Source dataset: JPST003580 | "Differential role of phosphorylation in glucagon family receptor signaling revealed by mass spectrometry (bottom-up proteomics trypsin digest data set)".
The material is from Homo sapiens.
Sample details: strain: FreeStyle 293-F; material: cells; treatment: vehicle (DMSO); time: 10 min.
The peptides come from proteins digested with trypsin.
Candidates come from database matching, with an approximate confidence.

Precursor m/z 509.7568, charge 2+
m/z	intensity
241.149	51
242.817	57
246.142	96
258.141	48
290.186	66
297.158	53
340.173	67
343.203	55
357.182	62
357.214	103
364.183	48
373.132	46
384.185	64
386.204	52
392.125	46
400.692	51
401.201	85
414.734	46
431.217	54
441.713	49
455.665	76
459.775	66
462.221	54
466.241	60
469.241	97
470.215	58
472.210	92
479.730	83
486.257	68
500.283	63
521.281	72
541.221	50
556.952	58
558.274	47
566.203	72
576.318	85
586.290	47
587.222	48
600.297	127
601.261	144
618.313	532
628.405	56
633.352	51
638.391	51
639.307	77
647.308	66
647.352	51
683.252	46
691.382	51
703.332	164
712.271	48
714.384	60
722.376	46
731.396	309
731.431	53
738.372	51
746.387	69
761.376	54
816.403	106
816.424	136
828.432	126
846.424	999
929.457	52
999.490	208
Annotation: y7 846.42; y5 618.31; y6 731.40; y5-H2O 600.30; y3-H2O 357.21; b4 401.20; y4-NH3 486.26; y8-H2O 929.46
Proposed sequence: ATDLDQEVK
Chance of being right: 90%
Modified residues: none
Theoretical neutral mass: 1017.4979 Da
Error: +1.2 ppm
Matched intensity: 37%
Organism: Homo sapiens